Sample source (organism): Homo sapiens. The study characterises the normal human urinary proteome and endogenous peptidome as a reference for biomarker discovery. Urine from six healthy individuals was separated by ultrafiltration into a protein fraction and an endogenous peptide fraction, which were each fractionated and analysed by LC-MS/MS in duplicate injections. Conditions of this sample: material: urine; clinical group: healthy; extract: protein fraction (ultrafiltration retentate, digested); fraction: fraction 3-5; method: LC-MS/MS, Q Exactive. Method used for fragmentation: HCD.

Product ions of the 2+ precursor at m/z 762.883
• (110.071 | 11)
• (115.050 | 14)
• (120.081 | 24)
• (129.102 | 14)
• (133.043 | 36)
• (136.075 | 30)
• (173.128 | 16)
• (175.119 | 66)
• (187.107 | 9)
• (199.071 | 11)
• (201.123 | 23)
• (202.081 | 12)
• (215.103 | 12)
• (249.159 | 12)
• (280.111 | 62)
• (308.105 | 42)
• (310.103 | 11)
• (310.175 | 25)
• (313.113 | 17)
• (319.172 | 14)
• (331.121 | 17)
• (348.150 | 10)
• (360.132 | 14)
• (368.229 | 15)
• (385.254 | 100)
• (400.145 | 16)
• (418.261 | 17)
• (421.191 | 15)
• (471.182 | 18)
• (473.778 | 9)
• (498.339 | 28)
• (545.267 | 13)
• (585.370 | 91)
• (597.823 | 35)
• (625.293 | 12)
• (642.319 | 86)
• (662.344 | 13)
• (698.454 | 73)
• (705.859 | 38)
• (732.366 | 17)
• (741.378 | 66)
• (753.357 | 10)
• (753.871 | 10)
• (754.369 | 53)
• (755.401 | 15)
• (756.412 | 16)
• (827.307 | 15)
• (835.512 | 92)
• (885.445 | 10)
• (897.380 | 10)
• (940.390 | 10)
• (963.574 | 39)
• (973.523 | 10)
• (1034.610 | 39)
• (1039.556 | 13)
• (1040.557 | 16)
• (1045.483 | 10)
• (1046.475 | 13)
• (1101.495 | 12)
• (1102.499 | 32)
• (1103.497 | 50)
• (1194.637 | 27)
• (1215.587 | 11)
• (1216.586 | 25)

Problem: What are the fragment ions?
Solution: 110.071 is imm. H | 115.050 is b1 | 133.043 is imm. C(cam) | 173.128 is int. LS-CO | 175.119 is y1 | 201.123 is int. LS | 202.081 is b2 | 313.113 is b3-H2O | 331.121 is b3 | 360.132 is int. C[+57.0215]AQ | 368.229 is y3-NH3 | 385.254 is y3 | 418.261 is y7++ | 473.778 is y8-NH3++ | 498.339 is y4 | 585.370 is y5 | 597.823 is y10++ | 662.344 is y11++ | 698.454 is y6 | 705.859 is y12++ | 753.871 is precursor-H2O++ | 754.369 is precursor-NH3++ | 827.307 is b7 | 835.512 is y7 | 940.390 is b8 | 963.574 is y8 | 1034.610 is y9 | 1194.637 is y10

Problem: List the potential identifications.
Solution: [+43.0058]-ASEC[+57.0215]AQHLSLPLR
Match confidence: 99%

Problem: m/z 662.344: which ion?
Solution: What appears at m/z 662.344 is y11++, namely the last 11 residues (ECAQHLSLPLR), charge 2+.

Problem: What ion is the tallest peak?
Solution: m/z 385.254, ion y3, the last 3 residues (PLR), charge 1+.

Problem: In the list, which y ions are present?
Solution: y1, y3, y4, y5, y6, y7, y8, y9, y10, y11 and y12.

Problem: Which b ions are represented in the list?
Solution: b1, b2, b3, b7 and b8.